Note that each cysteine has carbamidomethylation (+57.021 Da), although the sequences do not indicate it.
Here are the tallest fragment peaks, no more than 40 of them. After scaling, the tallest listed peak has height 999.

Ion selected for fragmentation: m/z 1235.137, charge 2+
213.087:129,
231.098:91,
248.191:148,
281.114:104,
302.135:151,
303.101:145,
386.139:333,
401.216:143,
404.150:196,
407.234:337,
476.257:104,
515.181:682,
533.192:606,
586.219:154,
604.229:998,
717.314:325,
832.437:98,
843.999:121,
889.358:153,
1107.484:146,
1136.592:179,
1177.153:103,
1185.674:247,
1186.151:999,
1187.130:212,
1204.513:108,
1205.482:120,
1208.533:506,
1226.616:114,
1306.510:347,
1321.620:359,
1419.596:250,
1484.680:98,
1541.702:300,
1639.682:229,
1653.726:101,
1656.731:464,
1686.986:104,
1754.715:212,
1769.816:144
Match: DTEEPLPVK[Label:2H(4)]ESDQTLAALLS[Phospho]PK[Label:2H(4)]
Est. probability: 0.30
Also possible: DTEEPLPVK[Label:2H(4)]ES[Phospho]DQTLAALLSPK[Label:2H(4)], 0.15; anything else, 0.55
Precursor neutral mass: 2468.259 Da
Fragment ions under the best match:
prec-H3PO4^2+: 1186.151
y2: 248.191
y16-H3PO4^2+: 843.999
prec-NH3^2+: 1226.616
y16-H3PO4: 1686.986

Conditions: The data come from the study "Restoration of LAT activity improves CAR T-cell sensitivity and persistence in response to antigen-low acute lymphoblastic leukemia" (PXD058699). The material is from Homo sapiens. The protease here was trypsin. Recorded with HCD fragmentation (instrument: Q Exactive HF-X).